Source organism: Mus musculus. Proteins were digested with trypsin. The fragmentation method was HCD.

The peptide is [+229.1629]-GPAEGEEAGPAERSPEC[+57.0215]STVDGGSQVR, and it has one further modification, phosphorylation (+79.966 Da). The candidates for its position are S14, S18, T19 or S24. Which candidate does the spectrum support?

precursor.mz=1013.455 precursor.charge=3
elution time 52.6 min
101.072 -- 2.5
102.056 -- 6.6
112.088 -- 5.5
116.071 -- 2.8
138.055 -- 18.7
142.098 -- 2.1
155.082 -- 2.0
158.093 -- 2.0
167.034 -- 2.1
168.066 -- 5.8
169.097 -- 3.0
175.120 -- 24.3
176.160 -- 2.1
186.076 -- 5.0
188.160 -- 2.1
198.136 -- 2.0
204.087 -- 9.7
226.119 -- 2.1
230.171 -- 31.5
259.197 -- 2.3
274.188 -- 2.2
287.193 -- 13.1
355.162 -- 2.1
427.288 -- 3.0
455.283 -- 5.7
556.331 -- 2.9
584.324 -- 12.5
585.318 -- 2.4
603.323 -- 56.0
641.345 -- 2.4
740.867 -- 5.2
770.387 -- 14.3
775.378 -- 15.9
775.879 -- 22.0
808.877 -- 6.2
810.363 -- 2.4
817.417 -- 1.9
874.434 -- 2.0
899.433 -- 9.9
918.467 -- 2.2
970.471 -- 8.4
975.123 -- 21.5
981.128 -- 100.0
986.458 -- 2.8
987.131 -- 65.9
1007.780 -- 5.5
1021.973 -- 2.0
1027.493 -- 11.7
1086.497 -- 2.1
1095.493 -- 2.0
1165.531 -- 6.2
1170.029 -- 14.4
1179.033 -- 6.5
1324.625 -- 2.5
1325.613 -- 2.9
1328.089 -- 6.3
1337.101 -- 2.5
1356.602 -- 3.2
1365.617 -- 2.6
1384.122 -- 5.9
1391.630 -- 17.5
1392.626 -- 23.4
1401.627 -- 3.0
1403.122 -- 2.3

ion(s): y11 at 1165.531 and y13 at 1391.630 | fits: S14 | does not fit: S18. y9 at 918.467, y11 at 1165.531 and y13 at 1391.630 can be matched with the modification on S14, but not with it on T19. ion(s): y6 at 603.323, y11 at 1165.531 and y13 at 1391.630 | fits: S14 | does not fit: S24. The peptide is [+229.1629]-GPAEGEEAGPAERS[+79.9663]PEC[+57.0215]STVDGGSQVR, with the modification on S14.

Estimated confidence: 99%
Peak assignments: 603.323 [y6]; 230.171 [tag ion]; 175.120 [y1]; 1392.626 [y13 13C]; 775.879 [b14-H3PO4(2+) 13C]; 1391.630 [y13]; 775.378 [b14-H3PO4(2+)]; 770.387 [b6]; 287.193 [b1]; 584.324 [b4]; 1027.493 [b9]; 899.433 [b7]; 970.471 [b8]; 102.056 [immonium E]; 1179.033 [y23-H3PO4(2+)]; 1165.531 [y11]; 808.877 [y15-H3PO4(2+)]; 455.283 [b3]; 112.088 [immonium R-NH3]; 1007.780 [prec-NH3(3+)]; 740.867 [b13(2+)]; 427.288 [a3]; 556.331 [a4]; 1324.625 [b12]; 101.072 [immonium Q]; 641.345 [b5]; 259.197 [a1]; 274.188 [y2]; 918.467 [y9]; 355.162 [PAEG internal]; 226.119 [AGP internal]; 158.093 [y1-NH3]; 817.417 [y8]